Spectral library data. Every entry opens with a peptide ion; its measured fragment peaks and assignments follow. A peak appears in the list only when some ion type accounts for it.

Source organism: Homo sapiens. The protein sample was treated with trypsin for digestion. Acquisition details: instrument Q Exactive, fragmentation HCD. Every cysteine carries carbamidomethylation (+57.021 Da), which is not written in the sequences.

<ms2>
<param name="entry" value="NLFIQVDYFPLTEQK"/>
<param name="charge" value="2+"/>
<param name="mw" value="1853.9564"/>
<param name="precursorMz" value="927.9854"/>
<mz_array>129.102 136.075 147.113 183.148 197.128 200.139 211.144 215.138 228.133 233.164 242.149 257.159 258.144 261.158 275.170 279.097 294.179 312.191 343.157 347.206 357.192 358.172 375.201 378.163 386.201 389.216 404.215 423.222 441.233 502.298 505.259 569.290 697.388 698.378 715.394 862.460 1025.524 1140.572 1239.634 1367.689</mz_array>
<intensity_array>116 138 81 60 46 657 61 35 606 272 106 59 117 160 96 34 89 90 42 65 53 82 999 44 128 110 44 55 51 55 205 158 106 84 911 180 87 200 148 69</intensity_array>
<annotation>"y1-H2O" "Y immonium" "y1" "int(PL-CO)" "int(LT-H2O)" "a2" "int(PL)" "int(LT)" "b2" "int(LF-CO)" "int(IQ)" "y2-H2O" "y2-NH3" "int(LF)" "y2" "int(DY)" "int(PLT-H2O)" "int(PLT)" "int(QVD)" "a3" "b3-H2O" "b3-NH3" "b3" "int(VDY)" "y3-H2O" "int(FIQ)" "y3" "y7-NH3++" "int(PLTE)" "int(LFIQ)" "y4" "int(PLTEQ)" "y6-H2O" "b6-NH3" "y6" "y7" "y8" "b9" "y10" "y11"</annotation>
</ms2>
Confidence in the match: secure

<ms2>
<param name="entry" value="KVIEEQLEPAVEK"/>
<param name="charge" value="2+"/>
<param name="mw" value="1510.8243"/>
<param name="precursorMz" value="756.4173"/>
<mz_array>129.102 130.086 141.102 147.113 169.097 185.165 200.176 201.123 210.160 211.143 213.159 215.139 227.103 228.170 229.119 230.113 240.098 242.149 243.133 258.108 258.145 268.165 276.155 298.141 313.259 323.244 341.254 353.182 357.212 369.139 371.192 372.178 375.223 387.151 397.207 446.261 452.285 453.275 470.301 500.236 525.304 543.314 599.339 654.348 672.353 727.406 785.439 840.483 913.492 969.523 1024.523 1042.543 1137.614 1171.585 1236.674 1284.669 1383.722</mz_array>
<intensity_array>999 125 64 234 122 69 53 37 70 43 39 78 27 100 31 102 29 35 124 28 216 106 193 24 47 62 109 25 35 39 39 47 133 44 119 34 35 30 60 85 35 729 37 72 82 59 70 57 47 175 35 83 86 125 34 121 24</intensity_array>
<annotation>"y1-H2O" "y1-NH3" "int(PA-CO)" "y1" "int(PA)" "int(VI-CO)" "a2" "int(VE-CO)" "b2-H2O" "b2-NH3" "int(VI)" "int(IE-CO)" "int(EP)" "b2" "int(VE)" "int(EQ-CO)" "int(EQ-H2O)" "int(QL)" "int(IE)" "int(EQ)" "y2-H2O" "int(PAV)" "y2" "int(EPA)" "a3" "b3-H2O" "b3" "int(EQL-H2O)" "y3-H2O" "int(EEQ-H2O)" "int(EQL)" "int(IEE)" "y3" "int(EEQ)" "int(EPAV)" "y4" "b4-H2O" "b4-NH3" "b4" "int(IEEQ)" "y5-H2O" "y5" "b5" "y6-H2O" "y6" "b6" "y7" "b7" "y8" "b8" "y9-H2O" "y9" "b10" "y10" "b11" "y11" "y12"</annotation>
</ms2>
Confidence in the match: secure

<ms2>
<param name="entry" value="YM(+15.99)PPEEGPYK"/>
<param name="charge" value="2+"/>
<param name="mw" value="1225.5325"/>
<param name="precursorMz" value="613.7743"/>
<mz_array>102.055 129.102 130.087 136.076 147.113 247.107 311.106 407.225 410.196 453.201 458.725 464.250 510.221 575.277 593.293 819.389 898.423 916.441</mz_array>
<intensity_array>199 944 268 999 417 107 167 67 80 144 149 213 83 57 134 362 117 856</intensity_array>
<annotation>"E immonium" "y1-H2O" "y1-NH3" "Y immonium" "y1" "b2-CH4SO" "b2" "y3" "y7++" "int(PPEE)" "y8++" "y4" "int(PPEEG)" "y5-H2O" "y5" "y7" "y8-H2O" "y8"</annotation>
</ms2>
Confidence in the match: secure

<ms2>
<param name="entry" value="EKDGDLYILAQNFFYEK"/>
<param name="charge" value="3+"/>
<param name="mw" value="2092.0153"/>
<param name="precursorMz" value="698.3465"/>
<mz_array>147.113 157.133 185.128 199.180 200.103 227.176 234.123 240.133 243.109 258.145 262.118 276.154 283.145 286.140 288.082 311.139 314.145 390.177 401.166 409.187 439.216 527.208 537.243 545.219 586.286 640.291 658.303 733.353 803.354 821.363 847.397 916.446 934.453 958.436 975.454 1046.488 1159.571</mz_array>
<intensity_array>610 261 286 461 373 197 254 473 255 519 336 373 184 191 300 251 183 186 212 348 964 422 154 215 958 463 459 417 791 784 702 372 619 619 446 999 450</intensity_array>
<annotation>"y1" "int(LA-CO)" "int(LA)" "int(IL-CO)" "int(AQ)" "int(IL)" "int(NF-CO)" "b2-H2O" "int(QN)" "b2" "int(NF)" "y2" "int(FY-CO)" "int(GDL)" "int(DGD)" "int(FY)" "int(AQN)" "int(QNF)" "int(DGDL)" "int(NFF)" "y3" "b5-H2O" "int(QNFF)" "b5" "y4" "b6-H2O" "b6" "y5" "b7-H2O" "b7" "y6" "b8-H2O" "b8" "y7-NH3" "y7" "y8" "y9"</annotation>
</ms2>
Confidence in the match: secure